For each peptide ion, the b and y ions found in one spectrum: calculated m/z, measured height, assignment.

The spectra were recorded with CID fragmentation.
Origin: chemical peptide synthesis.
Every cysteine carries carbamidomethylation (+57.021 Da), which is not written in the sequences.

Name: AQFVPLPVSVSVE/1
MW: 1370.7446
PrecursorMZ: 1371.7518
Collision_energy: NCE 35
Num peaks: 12
656.377 4 b6
716.383 53 y7
753.429 3 b7
829.467 2 y8
852.498 24 b8
926.519 100 y9
939.530 12 b9
1025.588 18 y10
1038.598 61 b10
1125.630 17 b11
1172.656 10 y11
1224.699 55 b12

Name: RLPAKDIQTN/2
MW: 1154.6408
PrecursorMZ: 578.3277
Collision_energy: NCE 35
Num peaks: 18
234.108 45 y2
270.192 55 b2
362.167 14 y3
397.748 16 b7 2+
438.282 59 b4
443.735 4 y8 2+
461.777 39 b8 2+
475.251 18 y4
500.277 37 y9 2+
512.301 100 b9 2+
566.377 63 b5
681.404 100 b6
718.373 16 y6
794.488 80 b7
886.463 39 y8
922.547 73 b8
999.547 6 y9
1023.595 10 b9

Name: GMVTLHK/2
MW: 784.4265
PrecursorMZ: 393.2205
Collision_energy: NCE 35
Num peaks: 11
147.113 11 y1
189.069 46 b2
284.172 7 y2
288.138 11 b3
299.190 41 y5 2+
364.710 50 y6 2+
397.256 4 y3
498.303 75 y4
502.269 3 b5
597.372 100 y5
639.328 20 b6

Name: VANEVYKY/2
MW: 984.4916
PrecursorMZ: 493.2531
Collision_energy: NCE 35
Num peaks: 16
171.113 19 b2
182.081 43 y1
285.156 7 b3
310.176 32 y2
402.716 28 b7 2+
408.200 16 y6 2+
414.198 25 b4
443.719 2 y7 2+
473.239 52 y3
513.267 34 b5
572.308 41 y4
676.330 46 b6
701.350 20 y5
804.425 71 b7
815.393 100 y6
886.430 18 y7

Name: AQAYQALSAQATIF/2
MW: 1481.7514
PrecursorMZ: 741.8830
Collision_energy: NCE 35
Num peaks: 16
279.170 2 y2
434.203 2 b4
451.255 2 y4
562.262 4 b5
579.314 4 y5
633.299 4 b6
650.351 100 y6
746.383 3 b7
833.415 6 b8
850.467 4 y8
904.452 5 b9
921.504 4 y9
1032.511 5 b10
1049.563 2 y10
1103.548 2 b11
1204.596 5 b12

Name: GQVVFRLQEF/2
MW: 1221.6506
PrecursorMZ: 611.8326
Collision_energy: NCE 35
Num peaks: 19
186.087 13 b2
285.156 25 b3
295.129 11 y2
384.224 12 b4
423.187 8 y3
464.772 5 b8 2+
519.293 12 y8 2+
529.293 100 b9 2+
531.293 8 b5
536.271 9 y4
583.322 7 y9 2+
687.394 14 b6
692.373 16 y5
800.478 20 b7
839.441 44 y6
928.536 52 b8
938.509 41 y7
1037.578 19 y8
1057.579 6 b9

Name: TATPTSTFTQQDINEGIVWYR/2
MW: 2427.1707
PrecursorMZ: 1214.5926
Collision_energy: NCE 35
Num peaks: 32
338.182 2 y2
472.240 1 b5
524.262 42 y3
559.272 1 b6
623.330 36 y4
632.820 1 y10 2+
736.414 4 y5
793.436 25 y6
807.388 4 b8
908.436 3 b9
922.478 15 y7
935.460 1 y15 2+
978.976 4 y16 2+
1029.500 2 y17 2+
1036.521 46 y8
1078.026 100 y18 2+
1128.550 33 y19 2+
1149.605 20 y9
1164.553 11 b11
1264.632 30 y10
1279.580 7 b12
1392.691 43 y11
1506.707 2 b14
1520.749 14 y12
1621.797 25 y13
1635.750 11 b15
1692.771 1 b16
1768.865 13 y14
1805.855 14 b17
1869.913 9 y15
1904.924 21 b18
1956.945 4 y16

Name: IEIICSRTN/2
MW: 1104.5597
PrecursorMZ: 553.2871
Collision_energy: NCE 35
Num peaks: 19
234.108 16 y2
243.134 56 b2
319.140 3 y5 2+
356.218 38 b3
375.682 8 y6 2+
390.210 14 y3
432.224 16 y7 2+
469.302 32 b4
477.242 32 y4
487.260 100 b8 2+
496.745 60 y8 2+
629.333 13 b5
637.272 67 y5
716.365 7 b6
750.356 54 y6
863.440 59 y7
872.466 22 b7
973.514 23 b8
992.483 3 y8

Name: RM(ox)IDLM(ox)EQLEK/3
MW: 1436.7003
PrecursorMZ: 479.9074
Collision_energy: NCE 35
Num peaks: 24
147.113 10 y1
195.123 1 y3 2+
209.118 1 b3 2+
259.153 2 y4 2+
266.631 3 b4 2+
276.155 15 y2
304.144 2 b2
323.674 8 y5 2+
389.239 20 y3
397.192 67 y6 2+
417.228 6 b3
453.734 34 y7 2+
461.212 30 b7 2+
511.247 5 y8 2+
517.298 10 y4
525.241 16 b8 2+
532.255 28 b4
567.789 2 y9 2+
581.783 30 b9 2+
641.307 2 y10 2+
645.339 25 b5
646.341 100 y5
792.374 4 b6
793.376 12 y6

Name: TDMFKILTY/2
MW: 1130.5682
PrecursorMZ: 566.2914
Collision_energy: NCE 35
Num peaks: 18
182.081 49 y1
217.082 40 b2
283.129 88 y2
348.122 24 b3
396.213 13 y3
458.254 41 y7 2+
475.754 40 b8 2+
495.191 30 b4
509.297 25 y4
515.768 4 y8 2+
623.286 16 b5
637.392 59 y5
736.370 19 b6
784.460 68 y6
849.454 98 b7
915.501 94 y7
950.502 100 b8
1030.528 2 y8

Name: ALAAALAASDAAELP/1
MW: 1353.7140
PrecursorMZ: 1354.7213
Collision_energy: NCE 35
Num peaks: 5
855.457 2 b10
926.494 4 b11
997.531 6 b12
1126.574 26 b13
1239.658 100 b14

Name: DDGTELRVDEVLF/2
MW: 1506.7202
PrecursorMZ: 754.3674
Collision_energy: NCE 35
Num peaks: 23
279.170 8 y2
378.239 1 y3
389.130 1 b4
507.281 1 y4
518.173 1 b5
565.752 6 b10 2+
610.830 2 y10 2+
615.286 40 b11 2+
622.308 13 y5
631.257 4 b6
639.340 4 y11 2+
671.828 100 b12 2+
696.854 2 y12 2+
721.377 4 y6
787.358 3 b7
877.478 2 y7
886.427 4 b8
990.562 2 y8
1001.453 4 b9
1119.604 2 y9
1130.496 9 b10
1229.564 40 b11
1342.649 3 b12

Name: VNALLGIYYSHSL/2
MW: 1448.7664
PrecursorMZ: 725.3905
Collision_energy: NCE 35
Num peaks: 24
214.119 3 b2
285.156 10 b3
356.193 6 y3
398.240 11 b4
443.225 9 y4
511.324 20 b5
568.345 7 b6
583.316 2 y10 2+
606.288 27 y5
616.327 5 b11 2+
618.835 1 y11 2+
659.843 12 b12 2+
675.856 2 y12 2+
681.429 24 b7
769.352 58 y6
844.493 13 b8
882.436 14 y7
939.457 100 y8
1007.556 8 b9
1052.541 35 y9
1094.588 6 b10
1165.625 9 y10
1231.647 5 b11
1236.662 9 y11

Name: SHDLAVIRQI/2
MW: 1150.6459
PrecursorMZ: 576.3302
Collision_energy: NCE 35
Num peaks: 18
225.098 36 b2
260.160 4 y2
340.125 32 b3
416.262 36 y3
446.754 10 b8 2+
453.209 30 b4
510.783 100 b9 2+
524.246 50 b5
529.346 45 y4
532.814 18 y9 2+
623.315 35 b6
628.414 52 y5
699.451 67 y6
736.399 26 b7
812.535 40 y7
892.500 21 b8
927.562 86 y8
1020.559 6 b9